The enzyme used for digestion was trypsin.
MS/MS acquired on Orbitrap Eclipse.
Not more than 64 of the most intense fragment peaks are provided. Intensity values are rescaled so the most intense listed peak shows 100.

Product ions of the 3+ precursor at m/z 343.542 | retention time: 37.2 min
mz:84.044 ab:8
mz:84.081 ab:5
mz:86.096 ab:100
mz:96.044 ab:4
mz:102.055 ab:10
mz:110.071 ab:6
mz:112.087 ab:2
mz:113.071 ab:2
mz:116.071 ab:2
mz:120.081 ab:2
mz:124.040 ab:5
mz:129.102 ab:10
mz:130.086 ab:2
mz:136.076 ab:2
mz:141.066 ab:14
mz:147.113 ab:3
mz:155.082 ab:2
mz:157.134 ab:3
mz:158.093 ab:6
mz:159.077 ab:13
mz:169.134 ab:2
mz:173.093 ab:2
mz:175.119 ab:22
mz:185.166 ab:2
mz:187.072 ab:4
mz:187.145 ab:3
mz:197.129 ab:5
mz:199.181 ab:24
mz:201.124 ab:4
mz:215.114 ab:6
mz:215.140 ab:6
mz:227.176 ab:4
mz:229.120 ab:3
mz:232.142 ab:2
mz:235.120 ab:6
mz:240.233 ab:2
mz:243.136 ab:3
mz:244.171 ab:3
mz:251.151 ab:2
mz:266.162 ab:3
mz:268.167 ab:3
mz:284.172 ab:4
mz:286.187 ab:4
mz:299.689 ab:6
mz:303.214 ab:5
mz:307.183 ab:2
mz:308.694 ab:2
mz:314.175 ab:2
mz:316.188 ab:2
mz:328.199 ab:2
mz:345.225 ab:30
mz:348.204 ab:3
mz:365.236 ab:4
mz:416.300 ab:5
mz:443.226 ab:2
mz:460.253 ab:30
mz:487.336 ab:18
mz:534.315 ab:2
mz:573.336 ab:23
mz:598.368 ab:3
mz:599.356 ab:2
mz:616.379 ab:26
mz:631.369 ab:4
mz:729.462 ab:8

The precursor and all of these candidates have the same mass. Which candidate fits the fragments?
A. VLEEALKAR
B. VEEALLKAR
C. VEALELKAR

C, peptide VEALELKAR. Ion matches (b and y): 3 for A, 4 for B and 8 for C.

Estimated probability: 90%
Runners-up: VEALELAKR (prob. 5%)
Labelled peaks under the best match: 84.044 [imm E-H2O]; 84.081 [imm K-NH3]; 86.096 [imm L/I]; 102.055 [imm E]; 112.087 [imm R-NH3]; 158.093 [y1-NH3]; 175.119 [y1]; 201.124 [a2]; 215.140 [int(LE-CO)]; 229.120 [b2]; 243.136 [int(LE)]; 244.171 [y4++]; 299.689 [y5-H2O++]; 308.694 [y5++]; 365.236 [y6++]; 487.336 [y4]; 598.368 [y5-H2O]; 599.356 [y5-NH3]; 616.379 [y5]; 729.462 [y6]